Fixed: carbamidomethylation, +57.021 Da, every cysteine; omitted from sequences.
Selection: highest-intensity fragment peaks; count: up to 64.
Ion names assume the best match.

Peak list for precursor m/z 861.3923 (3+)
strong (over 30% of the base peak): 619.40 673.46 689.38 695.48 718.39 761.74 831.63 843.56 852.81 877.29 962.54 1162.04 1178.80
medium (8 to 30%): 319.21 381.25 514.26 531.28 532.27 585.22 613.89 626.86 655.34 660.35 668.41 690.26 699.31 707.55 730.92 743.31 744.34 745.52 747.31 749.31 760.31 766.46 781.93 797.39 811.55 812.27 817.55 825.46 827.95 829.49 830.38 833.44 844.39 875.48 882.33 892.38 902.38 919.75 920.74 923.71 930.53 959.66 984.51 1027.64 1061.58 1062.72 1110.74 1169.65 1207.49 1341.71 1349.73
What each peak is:
319.21: y3
531.28: y5
660.35: y6
920.74: y16++
1178.80: y21++
743.31: b7
760.31: b13++
514.26: y5-NH3
830.38: y8 or b8
877.29: y15++ or b15++
Possible peptides:
#1 LIADACVSFDEHCAYGIEPN[Deamidated]TAK	45%
Precursor neutral mass: 2581.155 Da

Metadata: The origin of the sample is Cutibacterium granulosum DSM 20700. Protein cleavage by trypsin. Setup: Orbitrap Fusion Lumos, CID. Low-resolution MS/MS; allow 0.5 m/z on fragment masses.